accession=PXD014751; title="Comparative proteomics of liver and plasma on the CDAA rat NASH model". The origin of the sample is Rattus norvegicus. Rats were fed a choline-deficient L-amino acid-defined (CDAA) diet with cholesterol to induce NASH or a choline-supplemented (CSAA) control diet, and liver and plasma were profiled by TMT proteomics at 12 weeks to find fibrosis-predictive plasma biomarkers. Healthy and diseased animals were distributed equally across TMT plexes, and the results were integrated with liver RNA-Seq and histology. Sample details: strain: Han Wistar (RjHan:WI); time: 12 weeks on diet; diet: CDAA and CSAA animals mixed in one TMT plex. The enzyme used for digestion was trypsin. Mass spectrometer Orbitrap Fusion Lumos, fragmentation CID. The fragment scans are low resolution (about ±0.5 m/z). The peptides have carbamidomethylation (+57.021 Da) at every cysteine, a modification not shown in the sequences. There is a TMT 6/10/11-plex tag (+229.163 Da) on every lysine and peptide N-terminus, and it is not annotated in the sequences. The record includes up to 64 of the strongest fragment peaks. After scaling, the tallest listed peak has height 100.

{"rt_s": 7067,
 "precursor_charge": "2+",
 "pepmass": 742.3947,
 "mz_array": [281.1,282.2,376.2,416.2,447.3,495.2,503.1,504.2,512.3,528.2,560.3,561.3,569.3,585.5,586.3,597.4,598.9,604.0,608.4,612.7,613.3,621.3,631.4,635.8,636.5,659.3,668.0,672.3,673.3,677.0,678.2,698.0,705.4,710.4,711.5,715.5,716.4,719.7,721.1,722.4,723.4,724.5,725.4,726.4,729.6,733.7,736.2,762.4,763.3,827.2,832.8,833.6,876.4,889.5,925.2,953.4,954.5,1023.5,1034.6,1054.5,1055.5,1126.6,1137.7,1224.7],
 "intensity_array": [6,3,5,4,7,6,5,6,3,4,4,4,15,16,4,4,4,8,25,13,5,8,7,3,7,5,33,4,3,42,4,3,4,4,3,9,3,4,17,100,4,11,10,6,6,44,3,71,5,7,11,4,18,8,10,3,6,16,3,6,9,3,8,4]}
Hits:
1) QHLNPGFNSQL: 99%
Modified residues: only the fixed ones | Molecular formula: C63[13C]4H103N18[15N]O19 | Mass error: -2.3 ppm | Bonds covered: 7 of 10 | Measured neutral mass: 1482.775 Da
Ion assignments: 495.2 b2 | 569.3 b8^2 | 604.0 b9-H2O^2 | 608.4 b3 or y5 | 668.0 b10-H2O^2 | 677.0 b10^2 | 705.4 b4-NH3 | 722.4 b4 | 723.4 b4 isotope | 733.7 p-H2O^2 | 762.4 y7 | 763.3 y7 isotope | 876.4 y8 or b6 | 1023.5 b7 | 1126.6 y10 | 1137.7 b8 | 1224.7 b9